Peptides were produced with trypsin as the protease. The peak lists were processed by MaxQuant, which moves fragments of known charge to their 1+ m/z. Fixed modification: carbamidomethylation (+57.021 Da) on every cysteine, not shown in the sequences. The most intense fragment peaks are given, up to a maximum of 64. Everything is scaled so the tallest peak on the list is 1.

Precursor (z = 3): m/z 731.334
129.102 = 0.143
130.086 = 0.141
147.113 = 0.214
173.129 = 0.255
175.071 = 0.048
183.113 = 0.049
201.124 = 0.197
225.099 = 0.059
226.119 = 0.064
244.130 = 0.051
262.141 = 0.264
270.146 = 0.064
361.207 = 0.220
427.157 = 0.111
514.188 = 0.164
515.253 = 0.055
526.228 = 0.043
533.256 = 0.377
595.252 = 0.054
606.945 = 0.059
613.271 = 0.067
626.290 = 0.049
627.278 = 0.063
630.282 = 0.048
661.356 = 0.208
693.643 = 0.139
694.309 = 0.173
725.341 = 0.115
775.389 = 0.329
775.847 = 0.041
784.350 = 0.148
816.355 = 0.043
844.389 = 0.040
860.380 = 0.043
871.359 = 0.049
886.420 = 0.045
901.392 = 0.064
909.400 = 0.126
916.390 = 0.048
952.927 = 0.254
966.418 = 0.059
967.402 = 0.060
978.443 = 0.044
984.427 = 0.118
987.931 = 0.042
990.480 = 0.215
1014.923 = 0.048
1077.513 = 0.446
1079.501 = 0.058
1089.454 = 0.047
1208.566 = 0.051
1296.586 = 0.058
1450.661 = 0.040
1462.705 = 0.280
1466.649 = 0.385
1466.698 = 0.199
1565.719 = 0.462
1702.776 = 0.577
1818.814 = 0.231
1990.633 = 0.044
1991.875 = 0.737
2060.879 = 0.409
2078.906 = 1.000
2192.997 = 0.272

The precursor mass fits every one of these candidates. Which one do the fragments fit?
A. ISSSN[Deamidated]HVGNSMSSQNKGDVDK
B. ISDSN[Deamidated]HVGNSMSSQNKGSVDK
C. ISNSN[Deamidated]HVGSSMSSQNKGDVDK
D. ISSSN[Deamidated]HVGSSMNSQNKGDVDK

Answer: A

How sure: probable
Identified fragments:
2078.906 → y20+
1991.875 → y19+
1702.776 → y16+
1565.719 → y15+
1077.513 → y10+
2060.879 → y20-H2O+
1466.649 → y14+
533.256 → y5+
775.389 → y7+
262.141 → y2+
173.129 → a2+
952.927 → y18++
361.207 → y3+
990.480 → y9+
147.113 → y1+
661.356 → y6+
201.124 → b2+
129.102 → y1-H2O+
130.086 → y1-NH3+
693.643 → y20+++
909.400 → y17++
984.427 → b10+
725.341 → precursor-H2O+++
427.157 → internal SSN[Deamidated]H
270.146 → b3-H2O+
627.278 → b6+
967.402 → b10-NH3+
966.418 → b10-H2O+
515.253 → y5-H2O+
244.130 → y2-H2O+
1208.566 → y11+
183.113 → b2-H2O+
916.390 → b18++
175.071 → internal SS
1014.923 → b20-NH3++
886.420 → y8-NH3+
987.931 → y19-NH3++